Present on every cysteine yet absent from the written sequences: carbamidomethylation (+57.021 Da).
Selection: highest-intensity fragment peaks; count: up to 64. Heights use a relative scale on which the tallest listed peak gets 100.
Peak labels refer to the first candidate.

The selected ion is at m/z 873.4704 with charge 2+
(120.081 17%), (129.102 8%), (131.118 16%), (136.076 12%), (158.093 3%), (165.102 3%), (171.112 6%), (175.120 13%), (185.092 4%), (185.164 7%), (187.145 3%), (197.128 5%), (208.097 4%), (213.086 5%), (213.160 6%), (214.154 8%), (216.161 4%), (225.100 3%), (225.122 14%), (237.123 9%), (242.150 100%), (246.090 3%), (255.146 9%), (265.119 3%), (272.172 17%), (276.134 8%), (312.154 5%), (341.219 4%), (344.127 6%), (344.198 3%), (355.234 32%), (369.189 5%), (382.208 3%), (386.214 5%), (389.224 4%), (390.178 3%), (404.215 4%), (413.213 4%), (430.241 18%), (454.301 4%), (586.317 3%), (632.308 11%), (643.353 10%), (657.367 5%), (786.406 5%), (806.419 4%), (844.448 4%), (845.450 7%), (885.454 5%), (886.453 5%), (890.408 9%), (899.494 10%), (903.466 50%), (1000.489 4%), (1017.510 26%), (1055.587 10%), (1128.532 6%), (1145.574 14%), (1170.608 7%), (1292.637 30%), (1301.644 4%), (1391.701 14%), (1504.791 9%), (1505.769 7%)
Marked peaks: y1 = 175.120; y2 = 272.172; y3 = 386.214; y6 = 643.353; y7 = 806.419; y8 = 903.466; y9 = 1017.510; y10 = 1145.574; y11 = 1292.637; y12 = 1391.701; y13 = 1504.791; b2 = 242.150; b3 = 355.234; b4 = 454.301; y1-NH3 = 158.093; y2-NH3 = 255.146; y3-NH3 = 369.189; y8-H2O = 885.454; y9-NH3 = 1000.489; y10-NH3 = 1128.532; b2-NH3 = 225.122; a2 = 214.154; internal-IV-CO = 185.164; internal-IV = 213.160; internal-FQ = 276.134; internal-QIV = 341.219; internal-FQN = 390.178; internal-PYGSLN = 632.308; immonium F = 120.081; immonium Y = 136.076; y8-H2O iso1 = 886.453
Peptide call: IQIVFQNPYGSLNPR
Est. probability: 99%
Mods: none
Calculated monoisotopic mass: 1744.9261 Da
Error: +0.1 ppm
Matched intensity: 70%
Bond coverage: 11 of 14
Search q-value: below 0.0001
From protein: Dipeptide ABC transporter, ATP-binding protein (dppF, B4EZ83)
Taxon: Proteus mirabilis
Observed mass: 1744.926 Da

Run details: Species in the dataset: Candida albicans and Proteus mirabilis HI4320. Experimental condition: strain: HI4320; medium: KBM cell culture medium; treatment: none (unconditioned medium); time: 5 h. Enzyme used for proteolysis: trypsin. These spectra were measured on Q Exactive HF.